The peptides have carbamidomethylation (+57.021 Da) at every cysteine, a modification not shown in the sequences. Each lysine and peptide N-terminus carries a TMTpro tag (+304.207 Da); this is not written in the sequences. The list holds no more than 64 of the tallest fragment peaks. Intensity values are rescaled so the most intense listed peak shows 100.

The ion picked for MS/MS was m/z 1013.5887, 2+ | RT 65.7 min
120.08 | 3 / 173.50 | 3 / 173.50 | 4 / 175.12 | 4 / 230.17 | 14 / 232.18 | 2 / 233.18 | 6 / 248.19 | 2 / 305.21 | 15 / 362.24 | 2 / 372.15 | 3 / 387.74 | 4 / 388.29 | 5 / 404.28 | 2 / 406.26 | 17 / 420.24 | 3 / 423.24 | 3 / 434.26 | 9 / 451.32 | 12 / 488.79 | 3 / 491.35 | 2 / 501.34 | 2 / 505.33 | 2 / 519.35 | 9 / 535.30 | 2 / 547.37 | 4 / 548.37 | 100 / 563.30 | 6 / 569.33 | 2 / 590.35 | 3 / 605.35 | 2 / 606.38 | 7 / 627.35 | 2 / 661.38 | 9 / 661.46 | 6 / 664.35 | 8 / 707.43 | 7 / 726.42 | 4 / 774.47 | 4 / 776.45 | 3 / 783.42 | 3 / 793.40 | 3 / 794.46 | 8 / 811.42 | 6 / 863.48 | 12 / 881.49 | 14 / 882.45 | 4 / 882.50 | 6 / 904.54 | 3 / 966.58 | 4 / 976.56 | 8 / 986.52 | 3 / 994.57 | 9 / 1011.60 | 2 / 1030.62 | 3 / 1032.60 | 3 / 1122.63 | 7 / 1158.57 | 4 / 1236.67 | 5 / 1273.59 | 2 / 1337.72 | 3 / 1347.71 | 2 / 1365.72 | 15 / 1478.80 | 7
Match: TLSTSSIQNEIPK
How sure: 99%
Modified residues: only the fixed ones
Mass error: +1.2 ppm
Explained intensity: 65%
Bond coverage: 12 of 12
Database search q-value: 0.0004
Protein: Family with sequence similarity 76, member A (Fam76a, D3ZEU8)
Position in protein: 186-198
Neutral mass: 2025.163 Da
Order not fixed by the main ion series: none
Interpreted peaks:
y1+: 451.32
y2+: 548.37
y3+: 661.46
y5+: 904.54
y6+: 1032.60
b1+: 406.26
b2+: 519.35
b3+: 606.38
b4+: 707.43
b5+: 794.46
b6+: 881.49
b7+: 994.57
b8+: 1122.63
b9+: 1236.67
b10+: 1365.72
b11+: 1478.80
b2-H2O+: 501.34
b5-H2O+: 776.45
b6-H2O+: 863.48
b7-H2O+: 976.56
b10-H2O+: 1347.71
a2+: 491.35
a7+: 966.58
a10+: 1337.72
QNE internal: 372.15
cleaved tag: 305.21

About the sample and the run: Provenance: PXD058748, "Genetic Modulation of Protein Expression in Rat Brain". The origin of the sample is Rattus norvegicus. Recorded for this sample: material: whole brain. Proteolysis was carried out with trypsin. Fragmentation by HCD; spectra measured on Orbitrap Fusion.